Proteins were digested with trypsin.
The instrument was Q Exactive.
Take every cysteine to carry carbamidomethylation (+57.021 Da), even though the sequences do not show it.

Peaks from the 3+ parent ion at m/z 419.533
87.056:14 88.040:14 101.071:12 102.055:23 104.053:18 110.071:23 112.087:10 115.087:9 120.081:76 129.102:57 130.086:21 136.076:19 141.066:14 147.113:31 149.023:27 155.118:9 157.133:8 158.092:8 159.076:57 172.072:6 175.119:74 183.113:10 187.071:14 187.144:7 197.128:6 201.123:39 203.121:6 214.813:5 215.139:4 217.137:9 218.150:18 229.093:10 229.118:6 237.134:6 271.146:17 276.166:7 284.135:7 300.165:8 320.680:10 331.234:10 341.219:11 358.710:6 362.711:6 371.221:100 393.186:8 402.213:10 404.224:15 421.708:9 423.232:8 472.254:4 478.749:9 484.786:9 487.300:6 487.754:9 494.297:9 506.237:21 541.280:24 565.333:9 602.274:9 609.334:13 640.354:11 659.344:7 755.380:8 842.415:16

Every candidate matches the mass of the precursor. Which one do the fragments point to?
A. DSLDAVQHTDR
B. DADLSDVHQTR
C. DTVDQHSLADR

DADLSDVHQTR, candidate B. In terms of matched b and y ions, the counts are 2 for A, 11 for B and 1 for C.

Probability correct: 0.99
Fragment matches: 175.119: y1, 159.076: a2, 541.280: y4, 110.071: Imm-H, 271.146: y4 2+, 842.415: y7, 404.224: y3, 187.071: b2, 88.040: a1, 101.071: Imm-Q, 640.354: y5, 320.680: y5 2+, 112.087: Imm-R-NH3, 421.708: y7 2+, 158.092: y1-NH3, 755.380: y6, 276.166: y2